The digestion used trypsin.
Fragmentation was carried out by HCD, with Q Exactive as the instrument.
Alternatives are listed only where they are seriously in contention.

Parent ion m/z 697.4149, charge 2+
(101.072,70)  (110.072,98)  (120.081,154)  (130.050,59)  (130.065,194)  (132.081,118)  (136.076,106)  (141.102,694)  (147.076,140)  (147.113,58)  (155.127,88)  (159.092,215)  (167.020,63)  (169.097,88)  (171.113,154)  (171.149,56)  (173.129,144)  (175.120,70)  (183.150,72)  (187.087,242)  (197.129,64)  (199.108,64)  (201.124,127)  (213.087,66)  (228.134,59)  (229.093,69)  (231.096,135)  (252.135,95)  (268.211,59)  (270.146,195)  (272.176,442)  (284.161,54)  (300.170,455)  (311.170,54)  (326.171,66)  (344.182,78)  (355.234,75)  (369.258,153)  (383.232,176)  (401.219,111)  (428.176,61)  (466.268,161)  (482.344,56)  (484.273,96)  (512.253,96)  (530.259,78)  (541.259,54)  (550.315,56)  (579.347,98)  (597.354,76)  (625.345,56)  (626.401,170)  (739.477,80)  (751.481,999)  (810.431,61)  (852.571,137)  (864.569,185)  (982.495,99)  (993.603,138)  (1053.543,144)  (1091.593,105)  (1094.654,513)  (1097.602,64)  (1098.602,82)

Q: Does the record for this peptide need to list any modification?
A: Yes. Reportable: a heavy SILAC label on K12.

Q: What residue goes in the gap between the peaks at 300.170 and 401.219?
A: Difference 101.049, in line with threonine (T) (residue mass 101.048).

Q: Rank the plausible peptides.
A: LWTEIPTAITIK[+8.0142]
Estimated probability: 0.99

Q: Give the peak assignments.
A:
y1: 155.127
y2: 268.211
y3: 369.258
y4: 482.344
y7: 751.481
y8: 864.569
y9: 993.603
y10: 1094.654
b2: 300.170
b3: 401.219
b4: 530.259
b4-H2O: 512.253
a2: 272.176
int(PTA-H2O): 252.135
int(PTA): 270.146
int(TEI-H2O): 326.171
int(TEI): 344.182
int(IPTA): 383.232
imm. W: 159.092

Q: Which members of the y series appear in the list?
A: y1, y2, y3, y4, y7, y8, y9 and y10.

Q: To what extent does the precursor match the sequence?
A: Theoretical m/z = 697.4127, thus error = +3.2 ppm.

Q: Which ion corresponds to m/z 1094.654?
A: Peak m/z 1094.654 -> y10: the last 10 residues (TEIPTAITIK), charge 1+.

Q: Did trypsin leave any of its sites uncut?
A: No.